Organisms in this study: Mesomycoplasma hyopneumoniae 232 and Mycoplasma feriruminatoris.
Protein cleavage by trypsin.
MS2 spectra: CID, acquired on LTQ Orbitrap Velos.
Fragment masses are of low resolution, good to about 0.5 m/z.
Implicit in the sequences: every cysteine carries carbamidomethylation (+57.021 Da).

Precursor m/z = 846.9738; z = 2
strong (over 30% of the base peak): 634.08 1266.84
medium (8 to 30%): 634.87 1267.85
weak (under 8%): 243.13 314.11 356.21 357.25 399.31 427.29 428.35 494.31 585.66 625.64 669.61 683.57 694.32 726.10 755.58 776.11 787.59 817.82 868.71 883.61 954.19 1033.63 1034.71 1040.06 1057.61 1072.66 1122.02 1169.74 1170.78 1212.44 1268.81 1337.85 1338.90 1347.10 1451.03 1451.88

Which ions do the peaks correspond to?
ion	m/z
y6+	755.58
y7+ +I	868.71
y10+ +PGF	1169.74
y10++	585.66
y11+ +P	1266.84
y11++	634.08
y12+ +A	1337.85
y12++	669.61
b3+ +IEI	356.21
b4+ +A	427.29
b3+ M+1	357.25
b4+ M+1	428.35
y10+ M+1	1170.78
y11+ M+1	1267.85
y12+ M+1	1338.90

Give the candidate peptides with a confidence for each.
{"IEIAPPGFINFFISK": "high"}